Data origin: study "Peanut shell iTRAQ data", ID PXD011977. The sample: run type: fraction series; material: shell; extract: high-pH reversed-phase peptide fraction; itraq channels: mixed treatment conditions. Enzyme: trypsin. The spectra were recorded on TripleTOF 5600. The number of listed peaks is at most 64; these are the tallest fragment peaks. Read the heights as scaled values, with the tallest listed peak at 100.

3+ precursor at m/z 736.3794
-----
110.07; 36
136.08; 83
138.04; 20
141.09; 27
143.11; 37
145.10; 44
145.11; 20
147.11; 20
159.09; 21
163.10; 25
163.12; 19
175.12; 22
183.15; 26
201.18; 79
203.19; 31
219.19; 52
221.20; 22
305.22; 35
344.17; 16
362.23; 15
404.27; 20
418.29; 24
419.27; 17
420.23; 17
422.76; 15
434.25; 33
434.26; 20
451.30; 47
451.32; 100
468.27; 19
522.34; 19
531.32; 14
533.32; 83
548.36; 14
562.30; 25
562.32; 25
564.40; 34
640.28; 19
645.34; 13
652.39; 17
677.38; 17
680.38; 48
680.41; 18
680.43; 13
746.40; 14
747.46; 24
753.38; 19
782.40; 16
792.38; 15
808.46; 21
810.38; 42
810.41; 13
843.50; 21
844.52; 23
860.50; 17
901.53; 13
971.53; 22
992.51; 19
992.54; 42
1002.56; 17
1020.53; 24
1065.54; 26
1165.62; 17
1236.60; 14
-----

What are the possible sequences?
[iTRAQ8plex]-EQM[Oxidation]TPLSEYEDK[iTRAQ8plex]L, near certain

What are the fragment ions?
136.08 Y immonium
992.54 a6
564.40 y2
434.25 b1
562.32 b2
1020.53 b6
971.53 y5
808.46 y4
792.38 b4-H2O
746.40 b4-CH4SO
1236.60 b8
810.41 b4

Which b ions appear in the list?
b1, b2, b4, b6 and b8.

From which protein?
Tr-type G domain-containing protein (Ahy_B08g091358, A0A444Y212), residues 960 to 972 (other genes whose proteins hold it: 5).